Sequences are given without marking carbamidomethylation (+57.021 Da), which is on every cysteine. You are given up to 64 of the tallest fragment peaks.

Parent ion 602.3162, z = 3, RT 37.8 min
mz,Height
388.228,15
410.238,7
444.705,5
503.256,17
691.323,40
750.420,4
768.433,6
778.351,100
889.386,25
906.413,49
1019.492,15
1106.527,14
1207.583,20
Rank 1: GLASVGLTSLQSGMDNVR
P(correct): 0.90
Theoretical neutral mass: 1803.9149 Da | Explained intensity: 99% | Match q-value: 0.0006 | Neutral mass: 1803.927 Da | Order not fixed by the main ion series: G1-L7, G13-M14, N16-R18
Ion assignments: 388.228 -> y3; 410.238 -> b5-H2O; 444.705 -> y8-H2O 2+; 503.256 -> y4; 691.323 -> y6; 768.433 -> b9-H2O; 778.351 -> y7; 889.386 -> y8-NH3; 906.413 -> y8; 1019.492 -> y9; 1106.527 -> y10; 1207.583 -> y11

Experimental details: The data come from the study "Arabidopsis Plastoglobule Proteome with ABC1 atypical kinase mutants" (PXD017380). The sample was obtained from Arabidopsis thaliana. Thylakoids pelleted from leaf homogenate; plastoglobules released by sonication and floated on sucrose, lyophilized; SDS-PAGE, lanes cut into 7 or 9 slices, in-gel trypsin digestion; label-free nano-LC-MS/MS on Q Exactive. Sample details: strain: Col-0; time: 2.5 weeks growth; medium: soil, 16 hour photoperiod. The digestion used trypsin. MS instrument: Q Exactive.